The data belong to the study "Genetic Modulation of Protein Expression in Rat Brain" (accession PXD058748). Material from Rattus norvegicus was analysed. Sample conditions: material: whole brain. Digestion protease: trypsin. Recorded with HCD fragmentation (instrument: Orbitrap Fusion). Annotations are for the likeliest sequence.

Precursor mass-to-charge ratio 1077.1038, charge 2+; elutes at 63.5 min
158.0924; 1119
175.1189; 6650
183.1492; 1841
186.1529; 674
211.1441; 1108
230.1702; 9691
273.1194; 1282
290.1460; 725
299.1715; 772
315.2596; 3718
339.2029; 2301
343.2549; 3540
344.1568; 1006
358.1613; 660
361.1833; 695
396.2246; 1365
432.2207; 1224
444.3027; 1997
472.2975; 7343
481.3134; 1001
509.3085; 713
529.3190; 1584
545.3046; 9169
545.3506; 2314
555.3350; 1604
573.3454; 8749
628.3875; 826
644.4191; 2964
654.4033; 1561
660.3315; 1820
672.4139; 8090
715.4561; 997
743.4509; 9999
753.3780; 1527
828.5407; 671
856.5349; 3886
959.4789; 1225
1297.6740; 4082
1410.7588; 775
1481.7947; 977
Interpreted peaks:
- 175.1189: y1
- 290.1460: y2
- 361.1833: y3
- 432.2207: y4
- 545.3046: y5
- 660.3315: y6
- 959.4789: y9
- 1297.6740: y12
- 1410.7588: y13
- 1481.7947: y14
- 343.2549: b1
- 472.2975: b2
- 573.3454: b3
- 672.4139: b4
- 743.4509: b5
- 856.5349: b6
- 158.0924: y1-17
- 273.1194: y2-17
- 344.1568: y3-17
- 555.3350: b3-18
- 654.4033: b4-18
- 315.2596: a1
- 444.3027: a2
- 545.3506: a3
- 644.4191: a4
- 715.4561: a5
- 828.5407: a6
- 183.1492: int(LP-28)
- 211.1441: int(LP)
- 299.1715: int(LQG)
- 339.2029: int(PLQ)
- 358.1613: int(LED)
- 396.2246: int(PLQG)
- 509.3085: int(PLQGL)
- 230.1702: whole tag
Proposed sequence: [TMT6plex]-LETVALPLQGLEDLAADR
ID confidence: confident
Molecular formula: C92[13C]4H162N23[15N]O31
Share of listed intensity explained: 95%
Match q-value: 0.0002
From protein: Microtubule-actin cross-linking factor 1 (Macf1, D3ZHV2)
Precursor neutral mass: 2152.193 Da